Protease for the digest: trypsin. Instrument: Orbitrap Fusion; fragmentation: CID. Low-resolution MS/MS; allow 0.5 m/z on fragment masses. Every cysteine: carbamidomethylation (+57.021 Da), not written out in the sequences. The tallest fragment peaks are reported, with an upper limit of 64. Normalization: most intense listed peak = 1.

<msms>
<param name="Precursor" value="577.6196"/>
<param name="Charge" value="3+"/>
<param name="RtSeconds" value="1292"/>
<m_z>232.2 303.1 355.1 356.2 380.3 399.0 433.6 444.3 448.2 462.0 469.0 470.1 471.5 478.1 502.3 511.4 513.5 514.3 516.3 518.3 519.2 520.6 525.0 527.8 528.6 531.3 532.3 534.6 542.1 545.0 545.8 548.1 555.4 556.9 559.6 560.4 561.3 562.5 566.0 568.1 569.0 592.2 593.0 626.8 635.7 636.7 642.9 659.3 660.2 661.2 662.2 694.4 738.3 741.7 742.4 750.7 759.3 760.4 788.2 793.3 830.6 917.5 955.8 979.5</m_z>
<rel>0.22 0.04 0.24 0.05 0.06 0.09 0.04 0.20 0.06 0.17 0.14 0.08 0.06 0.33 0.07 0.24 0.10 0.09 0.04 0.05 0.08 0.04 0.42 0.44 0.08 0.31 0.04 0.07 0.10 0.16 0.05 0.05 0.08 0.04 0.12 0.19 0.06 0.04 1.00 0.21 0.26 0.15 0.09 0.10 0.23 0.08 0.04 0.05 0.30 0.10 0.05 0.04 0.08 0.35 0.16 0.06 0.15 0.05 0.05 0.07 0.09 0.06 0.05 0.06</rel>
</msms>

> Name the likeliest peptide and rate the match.
QQSPHVHSAVESPDGR
How sure: very strong

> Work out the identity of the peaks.
232.2 → y2
380.3 → y7²⁺
444.3 → y4
527.8 → y10²⁺
531.3 → y5
532.3 → y5 iso1
560.4 → b5-H2O
659.3 → b6-H2O
660.2 → y6
661.2 → y6 iso1
694.4 → y13²⁺
738.3 → y14²⁺
741.7 → b14-H2O²⁺
742.4 → y7-NH3
759.3 → y7
760.4 → y7 iso1
830.6 → y8
917.5 → y9

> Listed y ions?
y2, y4, y5, y6, y7, y8, y9, y10, y13 and y14.

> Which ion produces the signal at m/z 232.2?
That's y2 at m/z 232.2, in other words the last 2 residues (GR), charge 1+.

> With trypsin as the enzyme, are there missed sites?
Zero missed sites.